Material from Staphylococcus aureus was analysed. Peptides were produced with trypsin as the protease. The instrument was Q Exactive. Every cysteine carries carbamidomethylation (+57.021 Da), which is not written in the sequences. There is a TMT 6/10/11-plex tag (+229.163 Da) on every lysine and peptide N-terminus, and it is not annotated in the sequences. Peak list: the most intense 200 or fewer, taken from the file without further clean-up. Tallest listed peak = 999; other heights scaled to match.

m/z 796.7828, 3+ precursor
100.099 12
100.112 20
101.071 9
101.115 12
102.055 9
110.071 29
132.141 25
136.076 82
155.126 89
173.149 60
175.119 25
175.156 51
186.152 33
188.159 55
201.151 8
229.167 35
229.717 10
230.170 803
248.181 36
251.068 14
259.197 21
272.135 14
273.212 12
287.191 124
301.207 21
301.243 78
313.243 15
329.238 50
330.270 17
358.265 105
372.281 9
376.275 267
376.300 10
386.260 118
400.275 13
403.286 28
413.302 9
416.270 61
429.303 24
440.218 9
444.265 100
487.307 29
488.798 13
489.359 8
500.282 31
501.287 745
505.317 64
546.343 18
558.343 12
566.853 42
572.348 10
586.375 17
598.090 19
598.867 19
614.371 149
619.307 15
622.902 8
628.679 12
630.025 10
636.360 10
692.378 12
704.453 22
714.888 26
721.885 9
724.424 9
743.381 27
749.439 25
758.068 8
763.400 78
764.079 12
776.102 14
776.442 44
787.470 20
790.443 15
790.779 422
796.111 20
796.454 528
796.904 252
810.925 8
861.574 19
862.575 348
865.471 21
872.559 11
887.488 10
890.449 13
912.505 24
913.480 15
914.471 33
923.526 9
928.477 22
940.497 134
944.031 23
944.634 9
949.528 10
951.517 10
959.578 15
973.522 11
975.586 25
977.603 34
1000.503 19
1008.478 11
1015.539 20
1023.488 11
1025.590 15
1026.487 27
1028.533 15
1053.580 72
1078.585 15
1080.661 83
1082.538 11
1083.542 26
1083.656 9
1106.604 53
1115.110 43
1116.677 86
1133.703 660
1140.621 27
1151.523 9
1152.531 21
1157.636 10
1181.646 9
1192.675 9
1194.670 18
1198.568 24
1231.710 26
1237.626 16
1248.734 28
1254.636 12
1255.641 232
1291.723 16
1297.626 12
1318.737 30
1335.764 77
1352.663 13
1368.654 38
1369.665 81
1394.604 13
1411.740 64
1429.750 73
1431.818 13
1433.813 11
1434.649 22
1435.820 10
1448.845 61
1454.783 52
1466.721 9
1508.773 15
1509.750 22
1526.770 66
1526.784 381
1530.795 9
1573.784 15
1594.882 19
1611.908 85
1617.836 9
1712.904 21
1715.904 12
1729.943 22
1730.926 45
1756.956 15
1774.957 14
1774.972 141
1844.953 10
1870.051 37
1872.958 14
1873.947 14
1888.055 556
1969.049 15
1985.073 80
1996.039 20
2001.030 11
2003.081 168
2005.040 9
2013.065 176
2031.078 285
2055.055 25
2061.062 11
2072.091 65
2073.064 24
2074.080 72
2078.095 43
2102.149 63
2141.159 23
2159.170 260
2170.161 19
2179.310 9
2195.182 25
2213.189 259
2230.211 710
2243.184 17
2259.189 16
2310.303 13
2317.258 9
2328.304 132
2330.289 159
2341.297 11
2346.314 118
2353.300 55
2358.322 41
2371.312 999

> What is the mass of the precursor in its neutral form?
The m/z less the proton mass (1.00728), all multiplied by 3, is 2387.327 Da.

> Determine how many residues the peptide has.
14 residues in total.

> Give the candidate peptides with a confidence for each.
GVDIYYISDRDKEK
ID confidence: 0.99

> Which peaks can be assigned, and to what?
376.275 (y1), 505.317 (y2), 862.575 (y3), 977.603 (y4), 1133.703 (y5), 1248.734 (y6), 1335.764 (y7), 1448.845 (y8), 1611.908 (y9), 1774.972 (y10), 1888.055 (y11), 630.025 (y11^3), 2003.081 (y12), 2102.149 (y13), 287.191 (b1), 386.260 (b2), 501.287 (b3), 614.371 (b4), 940.497 (b6), 1053.580 (b7), 1140.621 (b8), 1255.641 (b9), 1411.740 (b10), 1526.770 (b11), 2013.065 (b13), 487.307 (y2-18), 1116.677 (y5-17), 1231.710 (y6-17), 1318.737 (y7-17), 1431.818 (y8-17), 1594.882 (y9-17), 1756.956 (y10-18), 1870.051 (y11-18), 1985.073 (y12-18), 1237.626 (b9-18), 1509.750 (b11-17), 1996.039 (b13-17), 259.197 (a1), 358.265 (a2), 586.375 (a4), 912.505 (a6), 1025.590 (a7), 790.779 (precursor-18^3), 1194.670 (precursor^2), 272.135 (DR internal), 440.218 (IYY internal), 102.055 (imm. E), 136.076 (imm. Y), 230.170 (cleaved tag)